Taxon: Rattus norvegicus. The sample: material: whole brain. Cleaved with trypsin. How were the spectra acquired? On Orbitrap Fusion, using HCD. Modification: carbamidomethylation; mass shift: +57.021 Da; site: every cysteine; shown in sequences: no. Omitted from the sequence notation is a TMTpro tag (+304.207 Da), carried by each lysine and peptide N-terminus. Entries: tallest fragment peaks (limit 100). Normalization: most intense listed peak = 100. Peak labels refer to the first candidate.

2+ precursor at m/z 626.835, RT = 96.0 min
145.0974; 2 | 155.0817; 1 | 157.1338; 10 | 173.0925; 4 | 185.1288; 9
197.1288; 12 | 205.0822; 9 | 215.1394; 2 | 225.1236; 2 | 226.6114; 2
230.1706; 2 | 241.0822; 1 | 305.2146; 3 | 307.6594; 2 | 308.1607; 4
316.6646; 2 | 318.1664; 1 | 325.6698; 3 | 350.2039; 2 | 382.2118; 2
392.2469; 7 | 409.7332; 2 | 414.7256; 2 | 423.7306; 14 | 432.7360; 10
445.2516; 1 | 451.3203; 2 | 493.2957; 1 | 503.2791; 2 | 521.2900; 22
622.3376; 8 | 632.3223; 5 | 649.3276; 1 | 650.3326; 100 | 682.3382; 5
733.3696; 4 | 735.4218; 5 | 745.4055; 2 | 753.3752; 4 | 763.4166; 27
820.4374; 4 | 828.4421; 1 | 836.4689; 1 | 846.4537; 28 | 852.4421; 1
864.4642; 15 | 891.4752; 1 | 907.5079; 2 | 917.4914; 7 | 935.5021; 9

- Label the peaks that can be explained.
  650.3326 -> b3+ | 846.4537 -> b5-H2O+ | 763.4166 -> b4+ | 521.2900 -> b2+ | 864.4642 -> b5+ | 197.1288 -> internal IT-H2O | 157.1338 -> internal AL-CO | 185.1288 -> internal AL | 935.5021 -> b6+ | 205.0822 -> y2+ | 622.3376 -> a3+ | 392.2469 -> b1+ | 917.4914 -> b6-H2O+ | 632.3223 -> b3-H2O+ | 735.4218 -> a4+ | 173.0925 -> internal TA | 305.2146 -> intact tag | 907.5079 -> a6+ | 145.0974 -> internal TA-CO | 215.1394 -> internal IT | 503.2791 -> b2-H2O+ | 745.4055 -> b4-H2O+ | 493.2957 -> a2+ | 155.0817 -> internal TA-H2O | 836.4689 -> a5+ | 318.1664 -> y3+

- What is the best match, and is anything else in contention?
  {"SEEITALAD": "firm, 99%"}

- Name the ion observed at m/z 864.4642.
  m/z 864.4642 is identified as b5+, representing the first 5 residues (SEEIT), charge 1+.